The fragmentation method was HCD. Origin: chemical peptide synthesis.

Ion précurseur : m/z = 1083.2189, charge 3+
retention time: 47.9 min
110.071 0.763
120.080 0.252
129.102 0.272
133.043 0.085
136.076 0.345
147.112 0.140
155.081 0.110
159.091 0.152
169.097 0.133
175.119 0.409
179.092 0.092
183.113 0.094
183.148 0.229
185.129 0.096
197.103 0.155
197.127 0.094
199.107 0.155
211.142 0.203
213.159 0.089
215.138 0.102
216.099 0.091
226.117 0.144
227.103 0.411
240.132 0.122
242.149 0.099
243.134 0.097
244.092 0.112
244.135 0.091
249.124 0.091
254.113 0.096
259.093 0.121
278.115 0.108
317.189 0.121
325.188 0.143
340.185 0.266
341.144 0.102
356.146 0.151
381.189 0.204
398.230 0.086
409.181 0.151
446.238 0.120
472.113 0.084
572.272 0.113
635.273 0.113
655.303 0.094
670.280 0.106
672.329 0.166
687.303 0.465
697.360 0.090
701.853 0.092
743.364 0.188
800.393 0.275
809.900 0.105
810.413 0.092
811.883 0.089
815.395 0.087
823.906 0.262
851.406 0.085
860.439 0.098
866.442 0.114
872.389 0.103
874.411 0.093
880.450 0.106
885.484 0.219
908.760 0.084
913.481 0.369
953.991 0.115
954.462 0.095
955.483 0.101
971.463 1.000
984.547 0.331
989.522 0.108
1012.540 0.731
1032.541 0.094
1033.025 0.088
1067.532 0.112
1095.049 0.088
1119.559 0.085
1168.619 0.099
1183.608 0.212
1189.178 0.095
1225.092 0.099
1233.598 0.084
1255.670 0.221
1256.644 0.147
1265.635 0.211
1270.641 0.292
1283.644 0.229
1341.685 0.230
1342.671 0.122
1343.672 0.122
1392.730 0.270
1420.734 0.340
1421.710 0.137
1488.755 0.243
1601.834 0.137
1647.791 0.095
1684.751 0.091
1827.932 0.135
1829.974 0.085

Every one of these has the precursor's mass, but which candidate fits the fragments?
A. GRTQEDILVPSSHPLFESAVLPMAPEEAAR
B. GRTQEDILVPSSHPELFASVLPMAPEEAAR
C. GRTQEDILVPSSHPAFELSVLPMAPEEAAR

Option: B; peptide: GRTQEDILVPSSHPELFASVLPMAPEEAAR. b and y ions matched in the spectrum: 19 for A, 25 for B and 19 for C.

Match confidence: very strong, 99%
Fragment annotation:
175.119,y1+
317.189,y3+
446.238,y4+
672.329,y6+
743.364,y7+
874.411,y8+
971.463,y9+
1183.608,y11+
1270.641,y12+
1341.685,y13+
1488.755,y14+
1601.834,y15+
1827.932,y17+
572.272,b5+
687.303,b6+
800.393,b7+
913.481,b8+
1012.540,b9+
1283.644,b12+
1420.734,b13+
823.906,b15++
880.450,b16++
953.991,b17++
989.522,b18++
1033.025,b19++
655.303,y6-NH3+
1067.532,y10-NH3+
197.103,b2-NH3+
670.280,b6-NH3+
1265.635,b12-H2O+
701.853,b13-H2O++
815.395,b15-NH3++
1392.730,b26-H2O++
885.484,a8+
984.547,a9+
1255.670,a12+
169.097,AP internal
183.148,LP-CO internal
197.127,VP internal
199.107,PE-CO internal
211.142,LP internal
213.159,LV internal
215.138,EL-CO internal
227.103,PE internal
243.134,EL internal
259.093,EE internal
340.185,PEL internal
356.146,PEE internal
409.181,PSSH internal
110.071,immonium H
120.080,immonium F